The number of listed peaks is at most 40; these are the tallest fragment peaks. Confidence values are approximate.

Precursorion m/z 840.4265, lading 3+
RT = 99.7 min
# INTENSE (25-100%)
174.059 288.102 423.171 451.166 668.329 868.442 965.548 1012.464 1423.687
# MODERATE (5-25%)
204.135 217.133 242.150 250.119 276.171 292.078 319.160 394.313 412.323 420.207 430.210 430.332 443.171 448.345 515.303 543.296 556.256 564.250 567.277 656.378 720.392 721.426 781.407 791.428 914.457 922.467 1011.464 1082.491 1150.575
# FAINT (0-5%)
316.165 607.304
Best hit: MC(+57.02)PAMHLGIAMVEIPFANLLYK 0.60; else other 0.40
Neutral mass: 2518.258 Da
What each peak is: b2 at 292.078; y6 at 721.426; y8 at 965.548; b9 at 1011.464; b10 at 1082.491

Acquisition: The sample originates from Arabidopsis thaliana. Recorded for this sample: strain: Col-0; material: roots; treatment: naphthyl acetic acid; dose: 5 µM; time: 3 days after treatment (17 days growth); medium: 0.3x Murashige and Skoog, 1% sucrose, liquid; extract: anti-GFP co-immunoprecipitation of crosslinked microsomes. Protease used: trypsin. The spectra were recorded on Q Exactive.